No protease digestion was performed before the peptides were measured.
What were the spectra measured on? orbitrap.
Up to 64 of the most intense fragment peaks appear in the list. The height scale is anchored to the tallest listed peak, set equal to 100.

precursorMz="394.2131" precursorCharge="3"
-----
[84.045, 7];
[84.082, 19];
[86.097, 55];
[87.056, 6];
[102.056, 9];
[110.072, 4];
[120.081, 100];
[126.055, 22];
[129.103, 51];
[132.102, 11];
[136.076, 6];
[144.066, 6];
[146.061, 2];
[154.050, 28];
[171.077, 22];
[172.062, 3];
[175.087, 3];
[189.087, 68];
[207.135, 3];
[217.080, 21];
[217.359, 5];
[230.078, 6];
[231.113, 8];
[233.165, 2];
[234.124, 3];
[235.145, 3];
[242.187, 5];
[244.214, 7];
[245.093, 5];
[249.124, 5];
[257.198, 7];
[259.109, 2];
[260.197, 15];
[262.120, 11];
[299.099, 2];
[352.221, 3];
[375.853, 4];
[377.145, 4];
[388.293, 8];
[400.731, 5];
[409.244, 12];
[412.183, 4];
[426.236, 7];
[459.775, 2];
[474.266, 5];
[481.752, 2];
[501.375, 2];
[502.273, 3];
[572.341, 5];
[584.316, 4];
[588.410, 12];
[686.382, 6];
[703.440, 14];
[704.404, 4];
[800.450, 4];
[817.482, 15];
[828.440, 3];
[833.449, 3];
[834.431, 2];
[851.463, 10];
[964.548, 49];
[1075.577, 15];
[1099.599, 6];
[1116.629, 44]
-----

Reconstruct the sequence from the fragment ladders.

In neutral form, the 3+ precursor at m/z 394.2131 has a mass of 1179.617 Da.

y series (read from the C-terminus; start 19.018, water plus a proton):
y1 132.102: +113.084 = L/I
y2 260.197: +128.095 = K
y3 388.293: +128.096 = K
y4 501.375: +113.082 = L/I
y5 588.410: +87.035 = S
y6 703.440: +115.030 = D
y7 817.482: +114.042 = N
y8 964.548: +147.066 = F
MH+ exceeds the last y ion by 216.08, corresponding to possibly C + L/I, or D + T, or E + S

So far the sequence reads [216.08]FNDSLKKL, with masses in place of the unread parts. L is written for L/I.

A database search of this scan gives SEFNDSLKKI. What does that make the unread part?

Gap 216.08 -> SE (216.075)
Peptide mass: 1179.614 Da (calculated).

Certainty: 0.99
Annotated peaks: 84.045 is Imm-E-H2O | 84.082 is Imm-K-NH3 | 86.097 is Imm-L/I | 87.056 is Imm-N | 102.056 is Imm-E | 120.081 is Imm-F | 132.102 is y1 | 189.087 is a2 | 217.080 is b2 | 230.078 is int ND | 234.124 is int FN-CO | 242.187 is y2-H2O | 257.198 is int KK | 260.197 is y2 | 262.120 is int FN | 352.221 is y6²⁺ | 377.145 is int FND | 388.293 is y3 | 400.731 is y7-NH3²⁺ | 409.244 is y7²⁺ | 474.266 is y8-NH3²⁺ | 501.375 is y4 | 588.410 is y5 | 703.440 is y6 | 800.450 is y7-NH3 | 817.482 is y7 | 964.548 is y8 | 1075.577 is y9-H2O